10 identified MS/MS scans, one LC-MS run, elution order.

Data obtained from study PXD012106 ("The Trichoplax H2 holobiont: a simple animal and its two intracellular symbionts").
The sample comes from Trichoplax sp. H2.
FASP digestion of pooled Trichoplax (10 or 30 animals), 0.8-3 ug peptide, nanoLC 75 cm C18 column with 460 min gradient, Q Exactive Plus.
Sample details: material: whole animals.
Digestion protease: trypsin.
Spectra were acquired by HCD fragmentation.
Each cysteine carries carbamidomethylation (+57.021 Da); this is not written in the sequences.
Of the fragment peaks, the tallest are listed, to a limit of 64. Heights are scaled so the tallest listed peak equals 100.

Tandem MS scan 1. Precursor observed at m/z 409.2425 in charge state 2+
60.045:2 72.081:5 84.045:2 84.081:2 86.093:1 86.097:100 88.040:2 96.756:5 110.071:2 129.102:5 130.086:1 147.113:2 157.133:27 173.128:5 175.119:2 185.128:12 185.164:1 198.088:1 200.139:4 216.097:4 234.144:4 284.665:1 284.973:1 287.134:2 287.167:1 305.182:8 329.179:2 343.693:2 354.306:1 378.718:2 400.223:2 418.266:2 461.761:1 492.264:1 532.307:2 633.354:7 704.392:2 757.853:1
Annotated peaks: 86.10 -> imm. L/I, 157.13 -> a2, 185.13 -> b2, 305.18 -> y3, 633.35 -> y6, 129.10 -> y1-H2O, 216.10 -> TN internal, 234.14 -> y2, 329.18 -> TNI internal, 418.27 -> y4, 704.39 -> y7, 84.08 -> imm. K-NH3, 400.22 -> b4, 532.31 -> y5, 147.11 -> y1, 287.13 -> ATN internal, 60.05 -> imm. S, 343.69 -> y7-H2O²⁺, 287.17 -> y3-H2O, 130.09 -> y1-NH3, 198.09 -> TN-H2O internal
ID: LATNIASK (prob. 99%)
Bond coverage: 7 of 7 | Observed mass: 816.470 Da

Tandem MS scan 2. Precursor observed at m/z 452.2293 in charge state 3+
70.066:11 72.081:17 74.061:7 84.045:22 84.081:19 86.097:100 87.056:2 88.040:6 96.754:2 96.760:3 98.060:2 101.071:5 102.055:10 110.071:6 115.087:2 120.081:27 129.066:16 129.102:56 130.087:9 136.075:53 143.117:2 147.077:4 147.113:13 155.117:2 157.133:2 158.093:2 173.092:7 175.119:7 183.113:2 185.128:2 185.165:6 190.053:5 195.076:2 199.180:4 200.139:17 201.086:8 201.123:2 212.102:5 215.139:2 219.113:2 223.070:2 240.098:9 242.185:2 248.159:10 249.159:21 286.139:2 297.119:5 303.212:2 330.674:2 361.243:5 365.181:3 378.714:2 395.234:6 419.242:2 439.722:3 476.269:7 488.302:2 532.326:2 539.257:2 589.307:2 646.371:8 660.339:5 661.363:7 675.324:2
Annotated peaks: 86.10 -> imm. L/I, 129.10 -> y1-H2O, 136.08 -> imm. Y, 120.08 -> imm. F, 84.05 -> imm. E-H2O, 249.16 -> a2, 84.08 -> imm. K-NH3, 129.07 -> AG internal, 147.11 -> y1, 102.06 -> imm. E, 130.09 -> y1-NH3, 201.09 -> AE internal, 173.09 -> AE-CO internal, 74.06 -> y1²⁺, 88.04 -> imm. D, 101.07 -> AG-CO internal, 660.34 -> y6, 439.72 -> y8²⁺, 589.31 -> y5, 185.13 -> LA internal, 157.13 -> LA-CO internal, 219.11 -> FA internal, 303.21 -> y2, 330.67 -> y6²⁺, 87.06 -> imm. N
ID: YLAEFAAGNDRK (prob. 90%)
Bond coverage: 5 of 11 | From protein: 14-3-3 protein epsilon (TRIADDRAFT_63383, B3S6H3) | Observed mass: 1353.666 Da

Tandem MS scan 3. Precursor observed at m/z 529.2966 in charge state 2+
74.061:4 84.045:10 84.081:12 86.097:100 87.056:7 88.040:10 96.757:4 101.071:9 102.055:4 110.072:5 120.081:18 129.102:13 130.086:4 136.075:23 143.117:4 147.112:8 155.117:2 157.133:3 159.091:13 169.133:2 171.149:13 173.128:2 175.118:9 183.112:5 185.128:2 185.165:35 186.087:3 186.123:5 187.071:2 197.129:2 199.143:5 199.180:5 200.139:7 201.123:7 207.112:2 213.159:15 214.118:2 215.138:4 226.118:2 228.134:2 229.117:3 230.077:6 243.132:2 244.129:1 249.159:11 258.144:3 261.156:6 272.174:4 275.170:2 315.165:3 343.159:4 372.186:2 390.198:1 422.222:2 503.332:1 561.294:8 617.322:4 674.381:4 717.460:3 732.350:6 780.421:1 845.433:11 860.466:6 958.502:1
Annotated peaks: 86.10 -> imm. L/I, 185.17 -> a2, 213.16 -> b2, 129.10 -> y1-H2O, 84.08 -> imm. K-NH3, 845.43 -> y7, 88.04 -> imm. D, 84.05 -> imm. E-H2O, 147.11 -> y1, 200.14 -> NL-CO internal, 201.12 -> LD-CO internal, 87.06 -> imm. N, 732.35 -> y6, 230.08 -> DN internal, 261.16 -> y2, 130.09 -> y1-NH3, 343.16 -> LDN internal, 102.06 -> imm. E, 215.14 -> LE-CO internal, 617.32 -> y5, 229.12 -> LD internal, 243.13 -> LE internal, 372.19 -> y3-H2O, 228.13 -> NL internal, 390.20 -> y3, 244.13 -> y2-NH3
ID: VLLDNLENK (prob. 99%)
Bond coverage: 6 of 8 | From protein: Ubiquitin carboxyl-terminal hydrolase 7 (TRIADDRAFT_21658, B3RQ40) | Observed mass: 1056.579 Da

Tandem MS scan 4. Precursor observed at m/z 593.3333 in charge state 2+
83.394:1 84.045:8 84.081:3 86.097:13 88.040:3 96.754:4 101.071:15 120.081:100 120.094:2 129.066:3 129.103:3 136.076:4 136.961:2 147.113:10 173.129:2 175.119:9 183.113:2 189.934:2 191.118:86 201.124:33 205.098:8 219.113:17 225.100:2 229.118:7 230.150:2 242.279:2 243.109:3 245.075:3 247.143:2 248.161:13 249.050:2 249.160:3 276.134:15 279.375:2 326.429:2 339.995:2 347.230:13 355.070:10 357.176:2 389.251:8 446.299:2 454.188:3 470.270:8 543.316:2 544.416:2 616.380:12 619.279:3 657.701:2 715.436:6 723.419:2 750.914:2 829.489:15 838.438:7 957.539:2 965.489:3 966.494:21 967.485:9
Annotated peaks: 201.12 -> a2, 829.49 -> y7, 101.07 -> imm. Q, 86.10 -> imm. L/I, 616.38 -> y5, 175.12 -> y1, 84.05 -> imm. Q-NH3, 470.27 -> y8-H2O²⁺, 389.25 -> y3, 229.12 -> b2, 715.44 -> y6, 88.04 -> a1, 454.19 -> b4-NH3, 357.18 -> b3, 957.54 -> y8
ID: DLQNVNITIR (prob. 99%)
Bond coverage: 6 of 9 | From protein: Prohibitin (TRIADDRAFT_64271, B3S840) | Observed mass: 1184.652 Da
Apparently also in the isolation window: AFGADEFVVTK, charge 2, m/z 592.30; its peaks: 147.11 -> y1, 219.11 -> b2, 248.16 -> y2, 276.13 -> b3, 347.23 -> y3, 446.30 -> y4, 965.49 -> y9

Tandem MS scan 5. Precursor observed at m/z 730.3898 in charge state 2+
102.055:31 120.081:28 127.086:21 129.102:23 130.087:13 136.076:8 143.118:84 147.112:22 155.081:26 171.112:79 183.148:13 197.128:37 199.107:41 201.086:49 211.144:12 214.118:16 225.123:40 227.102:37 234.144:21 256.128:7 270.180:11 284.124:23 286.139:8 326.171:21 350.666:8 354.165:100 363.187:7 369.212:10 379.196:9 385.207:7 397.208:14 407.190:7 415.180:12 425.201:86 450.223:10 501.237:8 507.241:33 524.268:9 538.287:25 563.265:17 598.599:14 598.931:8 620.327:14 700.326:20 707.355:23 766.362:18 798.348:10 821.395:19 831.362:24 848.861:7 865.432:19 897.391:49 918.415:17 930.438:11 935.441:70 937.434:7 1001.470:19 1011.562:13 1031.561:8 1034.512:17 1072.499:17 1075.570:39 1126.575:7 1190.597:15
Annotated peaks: 143.12 -> a2, 171.11 -> b2, 1075.57 -> y9, 102.06 -> imm. E, 538.29 -> y9²⁺, 129.10 -> y1-H2O, 147.11 -> y1, 326.17 -> DPL internal, 865.43 -> y7, 766.36 -> y6, 1190.60 -> y10, 130.09 -> y1-NH3, 270.18 -> b3, 385.21 -> b4
ID: AVVDPLVTEM[Oxidation]IEK (prob. 99%)
Bond coverage: 6 of 12 | From protein: Peroxisomal bifunctional enzyme (TRIADDRAFT_63801, B3RQJ3) | Observed mass: 1458.765 Da

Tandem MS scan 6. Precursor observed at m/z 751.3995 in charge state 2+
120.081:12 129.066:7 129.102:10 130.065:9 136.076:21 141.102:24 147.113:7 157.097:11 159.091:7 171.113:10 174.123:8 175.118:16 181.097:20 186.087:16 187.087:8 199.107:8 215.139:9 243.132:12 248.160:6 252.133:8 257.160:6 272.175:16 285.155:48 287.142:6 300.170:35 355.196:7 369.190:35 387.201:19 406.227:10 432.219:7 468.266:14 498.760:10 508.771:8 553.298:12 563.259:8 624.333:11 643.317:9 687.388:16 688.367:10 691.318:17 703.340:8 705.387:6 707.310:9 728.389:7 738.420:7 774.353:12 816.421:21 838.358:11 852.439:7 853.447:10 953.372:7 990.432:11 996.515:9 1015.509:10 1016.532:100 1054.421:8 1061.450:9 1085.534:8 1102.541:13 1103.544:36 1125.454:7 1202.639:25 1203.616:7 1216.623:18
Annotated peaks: 1016.53 -> y10, 369.19 -> b3-H2O, 300.17 -> b2, 1202.64 -> y12, 387.20 -> b3, 175.12 -> y1, 272.18 -> a2, 508.77 -> y10²⁺, 159.09 -> imm. W
ID: IWSVPTTGITEAAR (prob. 90%)
Bond coverage: 4 of 13 | From protein: MAM domain-containing protein (TRIADDRAFT_64188, B3S5U0) | Observed mass: 1500.784 Da

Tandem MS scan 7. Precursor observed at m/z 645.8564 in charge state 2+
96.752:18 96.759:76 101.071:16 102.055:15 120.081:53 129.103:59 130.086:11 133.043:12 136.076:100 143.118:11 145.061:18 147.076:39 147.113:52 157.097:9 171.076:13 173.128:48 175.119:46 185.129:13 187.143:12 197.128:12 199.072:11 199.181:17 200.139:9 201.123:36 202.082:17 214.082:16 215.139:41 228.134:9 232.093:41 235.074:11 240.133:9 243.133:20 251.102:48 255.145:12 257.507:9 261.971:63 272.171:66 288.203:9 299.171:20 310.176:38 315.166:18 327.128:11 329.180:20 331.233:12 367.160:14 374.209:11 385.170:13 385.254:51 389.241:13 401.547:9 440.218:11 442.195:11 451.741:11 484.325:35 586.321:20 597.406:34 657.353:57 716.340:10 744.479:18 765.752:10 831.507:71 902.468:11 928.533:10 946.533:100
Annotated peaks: 946.53 -> y8, 831.51 -> y7, 272.17 -> y2, 120.08 -> imm. F, 385.25 -> y3, 175.12 -> y1, 232.09 -> b3, 484.33 -> y4, 597.41 -> y5, 744.48 -> y6, 145.06 -> b2, 214.08 -> b3-H2O, 255.15 -> y2-NH3, 442.20 -> b5-H2O, 928.53 -> y8-H2O
ID: SGSIDSFLVLPR (prob. 99%)
Bond coverage: 10 of 11 | From protein: IgGFc-binding protein N-terminal domain-containing protein (TRIADDRAFT_54093, B3RR32) | Observed mass: 1289.698 Da

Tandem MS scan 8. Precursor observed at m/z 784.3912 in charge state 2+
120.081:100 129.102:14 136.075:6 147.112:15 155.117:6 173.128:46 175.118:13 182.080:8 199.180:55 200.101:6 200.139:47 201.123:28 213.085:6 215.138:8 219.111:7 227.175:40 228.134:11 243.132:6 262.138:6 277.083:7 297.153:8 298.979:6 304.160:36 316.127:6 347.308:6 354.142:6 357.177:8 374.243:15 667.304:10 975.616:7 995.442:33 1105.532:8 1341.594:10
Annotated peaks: 120.08 -> imm. F, 199.18 -> a2, 227.18 -> b2, 304.16 -> y2, 995.44 -> y9, 374.24 -> b3, 175.12 -> y1, 667.30 -> y5, 1341.59 -> y12, 219.11 -> FA internal, 200.10 -> AQ internal
ID: LIFAQGGVDFTDER (prob. 90%)
Bond coverage: 6 of 13 | From protein: glutathione transferase (TRIADDRAFT_30702, B3S7H9) | Observed mass: 1566.768 Da

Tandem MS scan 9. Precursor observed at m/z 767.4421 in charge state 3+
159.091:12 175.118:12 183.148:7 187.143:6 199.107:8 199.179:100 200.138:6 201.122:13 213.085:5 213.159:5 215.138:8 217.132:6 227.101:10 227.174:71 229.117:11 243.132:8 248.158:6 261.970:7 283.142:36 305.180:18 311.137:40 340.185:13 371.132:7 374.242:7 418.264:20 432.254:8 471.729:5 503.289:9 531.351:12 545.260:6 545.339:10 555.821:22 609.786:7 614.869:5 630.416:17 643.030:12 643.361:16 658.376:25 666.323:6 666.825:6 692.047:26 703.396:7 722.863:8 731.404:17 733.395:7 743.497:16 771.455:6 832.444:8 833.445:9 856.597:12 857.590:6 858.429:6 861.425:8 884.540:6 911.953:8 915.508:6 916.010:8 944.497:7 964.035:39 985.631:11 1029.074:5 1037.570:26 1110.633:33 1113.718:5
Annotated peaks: 199.18 -> a2, 227.17 -> b2, 964.04 -> y17²⁺, 1037.57 -> y18²⁺, 692.05 -> y18³⁺, 418.26 -> y4, 305.18 -> y3, 630.42 -> y6, 743.50 -> y7, 643.36 -> y17³⁺ 13C, 201.12 -> y4-NH3²⁺, 643.03 -> y17³⁺, 531.35 -> y5, 985.63 -> y9, 215.14 -> EL-CO internal, 243.13 -> EL internal, 722.86 -> b12²⁺, 916.01 -> y16²⁺ 13C, 199.11 -> PT internal, 374.24 -> b3, 915.51 -> y16²⁺, 248.16 -> y2, 213.16 -> IV internal, 1113.72 -> y10, 614.87 -> y11²⁺
ID: IIFPTQKDEDKELIVIIGTK (prob. 99%)
Bond coverage: 13 of 19 | From protein: K Homology domain-containing protein (TRIADDRAFT_26766, B3S083) | Observed mass: 2299.304 Da

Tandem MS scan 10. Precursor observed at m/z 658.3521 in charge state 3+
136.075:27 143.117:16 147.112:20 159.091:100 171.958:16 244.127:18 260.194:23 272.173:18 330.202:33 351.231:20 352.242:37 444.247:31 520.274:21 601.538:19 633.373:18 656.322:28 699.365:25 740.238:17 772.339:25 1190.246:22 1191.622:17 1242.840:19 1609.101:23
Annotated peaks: 159.09 -> imm. W, 699.37 -> b6, 260.19 -> y2, 520.27 -> y4, 147.11 -> y1, 244.13 -> b2
ID: KDNVLELWNDLIEMIK (prob. 90%)
Bond coverage: 5 of 15 | From protein: Spectrin beta chain (TRIADDRAFT_32414, B3SAT8) | Observed mass: 1972.034 Da